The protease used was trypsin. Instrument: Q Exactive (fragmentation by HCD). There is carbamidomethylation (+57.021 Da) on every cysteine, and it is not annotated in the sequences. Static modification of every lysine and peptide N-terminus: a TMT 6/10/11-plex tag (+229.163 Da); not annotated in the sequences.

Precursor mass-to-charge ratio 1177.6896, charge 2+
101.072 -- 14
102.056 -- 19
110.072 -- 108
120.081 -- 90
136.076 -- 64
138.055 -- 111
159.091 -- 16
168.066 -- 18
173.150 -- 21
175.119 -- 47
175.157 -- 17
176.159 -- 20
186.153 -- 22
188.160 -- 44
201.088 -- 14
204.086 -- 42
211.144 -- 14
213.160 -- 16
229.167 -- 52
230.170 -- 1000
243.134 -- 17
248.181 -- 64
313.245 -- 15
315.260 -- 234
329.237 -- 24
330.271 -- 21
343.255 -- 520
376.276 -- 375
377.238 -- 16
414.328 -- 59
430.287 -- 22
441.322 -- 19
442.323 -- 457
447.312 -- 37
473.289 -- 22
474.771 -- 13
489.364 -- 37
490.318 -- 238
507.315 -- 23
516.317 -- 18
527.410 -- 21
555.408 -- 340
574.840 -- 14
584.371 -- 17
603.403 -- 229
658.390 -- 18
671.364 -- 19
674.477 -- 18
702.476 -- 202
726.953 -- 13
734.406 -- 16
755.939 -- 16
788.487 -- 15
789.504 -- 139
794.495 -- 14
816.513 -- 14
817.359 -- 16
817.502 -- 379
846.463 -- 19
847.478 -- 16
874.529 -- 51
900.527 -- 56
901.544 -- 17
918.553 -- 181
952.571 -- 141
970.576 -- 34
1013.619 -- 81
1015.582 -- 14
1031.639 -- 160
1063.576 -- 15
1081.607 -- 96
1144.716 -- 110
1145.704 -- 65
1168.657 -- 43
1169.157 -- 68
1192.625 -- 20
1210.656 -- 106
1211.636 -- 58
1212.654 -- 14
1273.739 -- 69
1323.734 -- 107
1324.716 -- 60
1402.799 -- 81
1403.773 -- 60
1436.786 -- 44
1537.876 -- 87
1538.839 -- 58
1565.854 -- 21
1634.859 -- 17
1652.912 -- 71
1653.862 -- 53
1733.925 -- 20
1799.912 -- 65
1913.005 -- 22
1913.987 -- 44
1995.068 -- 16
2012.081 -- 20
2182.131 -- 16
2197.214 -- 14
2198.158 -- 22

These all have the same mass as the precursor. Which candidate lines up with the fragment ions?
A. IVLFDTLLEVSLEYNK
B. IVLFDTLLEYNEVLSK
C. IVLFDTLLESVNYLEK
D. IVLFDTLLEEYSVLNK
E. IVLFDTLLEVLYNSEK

D, that is, IVLFDTLLEEYSVLNK. For the b and y ions, the match counts are 17 for A, 16 for B, 16 for C, 20 for D and 16 for E.

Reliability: very strong
Assigned peaks:
102.056 immonium E
120.081 immonium F
136.076 immonium Y
213.160 int(VL)
230.170 tag ion
243.134 int(LE)
315.260 a(1)
343.255 b(1)
376.276 y(1)
414.328 a(2)
442.323 b(2)
473.289 y(2)-NH3
490.318 y(2)
527.410 a(3)
555.408 b(3)
603.403 y(3)
674.477 a(4)
702.476 b(4)
789.504 y(5)
817.502 b(5)
900.527 b(6)-H2O
918.553 b(6)
952.571 y(6)
1013.619 b(7)-H2O
1031.639 b(7)
1081.607 y(7)
1144.716 b(8)
1169.157 parent-NH3^2+
1192.625 y(8)-H2O
1210.656 y(8)
1323.734 y(9)
1402.799 b(10)
1537.876 y(11)
1565.854 b(11)
1652.912 b(12)
1995.068 y(15)-NH3